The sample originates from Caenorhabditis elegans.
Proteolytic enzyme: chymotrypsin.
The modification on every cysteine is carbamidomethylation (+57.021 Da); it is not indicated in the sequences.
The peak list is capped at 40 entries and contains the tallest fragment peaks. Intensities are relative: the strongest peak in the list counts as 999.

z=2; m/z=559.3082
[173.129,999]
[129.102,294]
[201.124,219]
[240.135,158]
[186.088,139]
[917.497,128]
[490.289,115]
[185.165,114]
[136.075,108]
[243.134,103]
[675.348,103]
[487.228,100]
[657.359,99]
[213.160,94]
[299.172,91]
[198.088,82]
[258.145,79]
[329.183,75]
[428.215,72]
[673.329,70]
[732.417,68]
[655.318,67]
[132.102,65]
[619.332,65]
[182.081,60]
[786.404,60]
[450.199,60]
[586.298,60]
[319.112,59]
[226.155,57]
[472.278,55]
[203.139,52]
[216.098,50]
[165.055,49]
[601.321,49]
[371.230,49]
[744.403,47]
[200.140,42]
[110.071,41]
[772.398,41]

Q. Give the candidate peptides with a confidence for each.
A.
  TVGQLEKTEL: confident

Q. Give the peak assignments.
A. {"132.102": "y1+", "173.129": "a2+", "186.088": "internal GQ", "201.124": "b2+", "240.135": "b3-H2O+", "243.134": "y2-H2O+", "258.145": "b3+", "299.172": "internal GQL", "371.230": "internal LEK", "428.215": "internal GQLE", "472.278": "y4-H2O+", "490.289": "y4+", "601.321": "y5-H2O+", "619.332": "y5+", "732.417": "y6+", "917.497": "y8+"}

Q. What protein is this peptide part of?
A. Vitellogenin-1 (vit-1, P55155), residues 1029 to 1038 (shared; other genes: 1).

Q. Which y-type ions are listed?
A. y1, y4, y5, y6 and y8.

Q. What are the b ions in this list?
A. b2 and b3.

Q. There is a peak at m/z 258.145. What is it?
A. Peak m/z 258.145 -> b3+: the first 3 residues (TVG), charge 1+.